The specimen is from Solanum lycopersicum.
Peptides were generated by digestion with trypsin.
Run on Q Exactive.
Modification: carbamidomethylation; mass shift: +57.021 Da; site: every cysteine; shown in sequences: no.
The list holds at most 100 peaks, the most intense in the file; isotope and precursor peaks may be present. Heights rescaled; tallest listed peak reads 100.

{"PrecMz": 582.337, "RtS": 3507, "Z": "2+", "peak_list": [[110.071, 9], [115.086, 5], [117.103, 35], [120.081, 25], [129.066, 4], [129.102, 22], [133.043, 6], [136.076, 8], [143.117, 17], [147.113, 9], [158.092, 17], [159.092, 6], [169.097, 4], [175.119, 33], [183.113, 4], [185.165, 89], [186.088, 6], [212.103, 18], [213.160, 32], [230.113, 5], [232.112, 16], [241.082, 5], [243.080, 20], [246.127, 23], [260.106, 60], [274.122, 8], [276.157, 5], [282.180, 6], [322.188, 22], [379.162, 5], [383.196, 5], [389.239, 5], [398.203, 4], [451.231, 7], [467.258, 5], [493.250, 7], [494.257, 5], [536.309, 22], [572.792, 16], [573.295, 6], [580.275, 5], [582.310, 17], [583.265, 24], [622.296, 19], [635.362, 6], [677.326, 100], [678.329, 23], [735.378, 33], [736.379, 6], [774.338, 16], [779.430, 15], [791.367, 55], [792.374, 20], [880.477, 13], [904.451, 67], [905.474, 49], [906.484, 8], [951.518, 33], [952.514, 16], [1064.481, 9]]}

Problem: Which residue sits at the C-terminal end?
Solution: Residue: lysine (K).

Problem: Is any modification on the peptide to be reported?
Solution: No reportable modification.

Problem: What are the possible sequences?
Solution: IVATGSVFIEK (99%)

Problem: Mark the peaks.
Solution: 120.081: immonium F | 129.102: y1-H2O | 147.113: y1 | 185.165: a2 | 212.103: ATG-H2O internal | 213.160: b2 | 230.113: ATG internal | 276.157: y2 | 389.239: y3 | 467.258: y9-H2O++ | 536.309: y4 | 779.430: y7 | 880.477: y8 | 951.518: y9 | 952.514: y9 isotope
Further peaks fit a co-eluting peptide: VCLNPEEFR/2 at m/z 582.28, with 175.119: y1 | 260.106: b2 | 322.188: y2 | 451.231: y3 | 580.275: y4 | 677.326: y5 | 791.367: y6 | 904.451: y7 | 1064.481: y8